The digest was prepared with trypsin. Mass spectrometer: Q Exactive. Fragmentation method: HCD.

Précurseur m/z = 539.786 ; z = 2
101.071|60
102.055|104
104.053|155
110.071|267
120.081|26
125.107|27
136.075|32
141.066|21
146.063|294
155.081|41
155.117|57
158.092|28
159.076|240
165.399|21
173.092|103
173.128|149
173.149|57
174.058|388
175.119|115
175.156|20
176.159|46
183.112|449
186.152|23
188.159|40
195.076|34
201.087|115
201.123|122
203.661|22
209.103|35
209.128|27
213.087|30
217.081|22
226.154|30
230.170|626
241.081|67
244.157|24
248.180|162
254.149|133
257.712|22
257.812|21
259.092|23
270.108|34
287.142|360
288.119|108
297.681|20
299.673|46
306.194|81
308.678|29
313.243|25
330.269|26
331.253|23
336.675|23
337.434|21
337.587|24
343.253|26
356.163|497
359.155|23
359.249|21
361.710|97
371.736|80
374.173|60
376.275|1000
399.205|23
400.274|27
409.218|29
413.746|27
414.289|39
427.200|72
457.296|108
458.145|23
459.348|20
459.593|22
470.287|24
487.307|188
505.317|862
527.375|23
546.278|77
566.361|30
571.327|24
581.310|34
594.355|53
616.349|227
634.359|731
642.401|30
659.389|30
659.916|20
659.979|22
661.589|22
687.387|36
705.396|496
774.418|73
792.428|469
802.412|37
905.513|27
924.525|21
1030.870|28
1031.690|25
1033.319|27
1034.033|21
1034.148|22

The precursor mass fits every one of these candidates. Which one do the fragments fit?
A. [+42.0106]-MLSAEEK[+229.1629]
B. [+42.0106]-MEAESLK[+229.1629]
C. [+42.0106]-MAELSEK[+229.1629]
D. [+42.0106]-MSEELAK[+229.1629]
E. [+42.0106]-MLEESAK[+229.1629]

Option A, [+42.0106]-MLSAEEK[+229.1629].

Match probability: 99%
Assigned peaks:
- y1, 376.275
- y2, 505.317
- y3, 634.359
- whole tag, 230.170
- b3-18, 356.163
- y4, 705.396
- y5, 792.428
- int(LS-18), 183.112
- b1, 174.058
- b2, 287.142
- a1, 146.063
- int(SA), 159.076
- y3-18, 616.349
- y2-18, 487.307
- immonium M, 104.053
- int(LS-28), 173.128
- int(LS), 201.123
- int(AE), 201.087
- int(SAE), 288.119
- immonium E, 102.055
- int(AE-28), 173.092
- y5-18, 774.418
- b4-18, 427.200
- int(EE-18), 241.081
- b3, 374.173
- y4-18, 687.387
- int(SAE-18), 270.108
- y6, 905.513
- int(EE), 259.092
- int(SA-18), 141.066
- y1-17, 359.249